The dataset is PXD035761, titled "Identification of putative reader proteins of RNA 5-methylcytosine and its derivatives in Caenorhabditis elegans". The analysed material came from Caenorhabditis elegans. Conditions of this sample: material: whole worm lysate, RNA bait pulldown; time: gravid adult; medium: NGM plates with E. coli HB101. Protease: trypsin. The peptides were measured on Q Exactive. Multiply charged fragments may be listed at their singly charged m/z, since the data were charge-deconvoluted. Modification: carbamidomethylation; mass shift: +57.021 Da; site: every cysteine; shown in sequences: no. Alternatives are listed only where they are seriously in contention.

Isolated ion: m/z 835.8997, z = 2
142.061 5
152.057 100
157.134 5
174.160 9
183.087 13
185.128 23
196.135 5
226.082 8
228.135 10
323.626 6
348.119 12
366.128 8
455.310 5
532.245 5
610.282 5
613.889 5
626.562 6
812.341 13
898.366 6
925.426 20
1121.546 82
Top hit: LAYSDPVLSDNYEGK
Estimated confidence: 0.90
Mods: none | Matched intensity: 49% | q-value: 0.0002 | Source protein: Complex I-49kD (nduf-2.2, Q22800) | Location: 68-82 | Protein's organism: Caenorhabditis elegans | Precursor neutral mass: 1669.785 Da
Peak labels: 157.13 a(2), 185.13 b(2), 348.12 internal YSD-H2O, 366.13 internal YSD, 532.25 b(5)-H2O, 610.28 y(5), 812.34 y(7), 925.43 y(8), 1121.55 y(10)